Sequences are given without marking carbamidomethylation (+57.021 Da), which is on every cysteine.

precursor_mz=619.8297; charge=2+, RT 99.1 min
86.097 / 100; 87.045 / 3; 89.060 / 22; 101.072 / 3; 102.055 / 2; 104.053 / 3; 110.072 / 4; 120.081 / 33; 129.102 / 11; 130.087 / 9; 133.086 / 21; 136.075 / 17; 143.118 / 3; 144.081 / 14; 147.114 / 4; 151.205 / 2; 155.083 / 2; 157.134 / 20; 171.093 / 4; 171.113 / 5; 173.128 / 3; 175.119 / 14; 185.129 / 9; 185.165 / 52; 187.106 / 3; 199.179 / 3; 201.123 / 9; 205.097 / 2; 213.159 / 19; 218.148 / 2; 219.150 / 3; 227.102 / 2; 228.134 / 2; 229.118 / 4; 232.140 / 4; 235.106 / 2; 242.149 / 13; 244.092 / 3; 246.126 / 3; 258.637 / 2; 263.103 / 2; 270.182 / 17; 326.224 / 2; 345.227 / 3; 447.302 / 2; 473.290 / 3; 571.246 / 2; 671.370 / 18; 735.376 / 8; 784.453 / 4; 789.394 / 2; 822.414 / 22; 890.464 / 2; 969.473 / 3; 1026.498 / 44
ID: VLGFSDFQIGR, probability 99%
Modifications: none | Intensity explained: 62% | Backbone bonds with an ion: 8 of 10 | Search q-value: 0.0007 | Neutral mass: 1237.645 Da | Order not fixed by the main ion series: V1-L2, D6-F7
Ion assignments:
86.097 immonium L/I
101.072 immonium Q
120.081 immonium F
143.118 LG-28 internal
171.113 LG internal
175.119 y1
185.165 a2
205.097 GF internal
213.159 b2
232.140 y2
235.106 FS internal
242.149 QI internal
263.103 DF internal
270.182 b3
345.227 y3
473.290 y4
735.376 y6
822.414 y7
969.473 y8
1026.498 y9

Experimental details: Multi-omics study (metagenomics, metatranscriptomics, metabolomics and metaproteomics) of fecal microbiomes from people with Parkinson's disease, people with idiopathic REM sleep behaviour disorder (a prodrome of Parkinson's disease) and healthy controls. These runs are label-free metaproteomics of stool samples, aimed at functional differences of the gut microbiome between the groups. Sample conditions: organism: human gut metagenome; material: feces. Protein cleavage by trypsin. Spectra from Q Exactive HF.